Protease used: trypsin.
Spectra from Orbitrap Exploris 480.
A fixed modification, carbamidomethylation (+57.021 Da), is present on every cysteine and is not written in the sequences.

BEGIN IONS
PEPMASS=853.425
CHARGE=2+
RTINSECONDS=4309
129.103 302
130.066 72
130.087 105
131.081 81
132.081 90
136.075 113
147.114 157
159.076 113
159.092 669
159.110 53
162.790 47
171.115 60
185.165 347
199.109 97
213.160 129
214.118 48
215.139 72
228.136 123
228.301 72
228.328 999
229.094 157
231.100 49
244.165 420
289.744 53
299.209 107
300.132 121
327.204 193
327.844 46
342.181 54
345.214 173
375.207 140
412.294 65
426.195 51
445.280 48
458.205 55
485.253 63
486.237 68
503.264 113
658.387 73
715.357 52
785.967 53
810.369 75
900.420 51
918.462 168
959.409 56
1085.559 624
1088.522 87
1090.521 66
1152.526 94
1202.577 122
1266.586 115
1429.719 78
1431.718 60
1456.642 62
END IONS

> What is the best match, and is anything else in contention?
IVGGINSM[Oxidation]GNMIQMPK
Match confidence: high
Runners-up: nothing close

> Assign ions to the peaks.
| m/z | ion |
|---|---|
| 129.103 | y1-H2O |
| 130.087 | y1-NH3 |
| 147.114 | y1 |
| 185.165 | a2 |
| 213.160 | b2 |
| 214.118 | int. VGG |
| 228.136 | int. GGI |
| 244.165 | y2 |
| 299.209 | a4 |
| 327.204 | b4 |
| 342.181 | int. GGIN |
| 375.207 | y3 |
| 485.253 | y4-H2O |
| 486.237 | y4-NH3 |
| 503.264 | y4 |
| 918.462 | y8 |
| 1088.522 | y10-CH4SO |
| 1090.521 | b11 |
| 1152.526 | y10 |
| 1202.577 | y11-CH4SO |
| 1266.586 | y11 |

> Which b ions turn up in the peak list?
b2, b4 and b11.

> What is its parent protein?
PilC2 (pilC2, B6SE68), residues 1469 to 1484 (not unique: other genes encoding it, 1).

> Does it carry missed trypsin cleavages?
No missed cleavages.